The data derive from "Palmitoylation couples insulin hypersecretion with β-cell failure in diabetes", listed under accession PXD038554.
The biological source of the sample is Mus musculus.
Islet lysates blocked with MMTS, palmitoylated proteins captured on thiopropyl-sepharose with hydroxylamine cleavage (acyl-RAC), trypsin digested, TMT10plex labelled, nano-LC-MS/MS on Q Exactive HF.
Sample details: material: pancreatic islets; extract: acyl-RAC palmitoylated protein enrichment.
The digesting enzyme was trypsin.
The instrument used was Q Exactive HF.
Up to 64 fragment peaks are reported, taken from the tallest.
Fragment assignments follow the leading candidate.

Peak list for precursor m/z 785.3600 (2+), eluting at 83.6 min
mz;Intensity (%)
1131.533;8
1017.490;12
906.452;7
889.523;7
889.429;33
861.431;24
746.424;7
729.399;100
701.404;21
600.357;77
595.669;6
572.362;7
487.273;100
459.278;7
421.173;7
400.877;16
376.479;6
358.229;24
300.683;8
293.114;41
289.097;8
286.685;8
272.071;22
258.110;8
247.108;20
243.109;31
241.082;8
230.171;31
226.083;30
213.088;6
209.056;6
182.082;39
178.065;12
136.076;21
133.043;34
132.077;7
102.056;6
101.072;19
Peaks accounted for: y1 182.08, b1 358.23, b2 487.27, b3 600.36, b4 729.40, b5 889.43, b6 1017.49, b7 1131.53, y2-H2O 293.11, y3-H2O 421.17, a2 459.28, a3 572.36, a4 701.40, a5 861.43, int. QN 243.11, int. QE 258.11, int. C(cam)Q 289.10, immonium Q 101.07, immonium E 102.06, immonium C(cam) 133.04, immonium Y 136.08, intact tag 230.17
Match: (tmt)-QEIEC(cam)QNQEY
ID confidence: 0.99
Also possible: nothing close
Modifications: a TMT 6/10/11-plex tag on the N-terminus and carbamidomethylation on C5; Calculated mass: 1568.6980 Da; Precursor mass error: +4.8 ppm; Share of listed intensity explained: 79%; Bond coverage: 8 of 9; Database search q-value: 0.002; Organism: Homo sapiens; Measured neutral mass: 1568.705 Da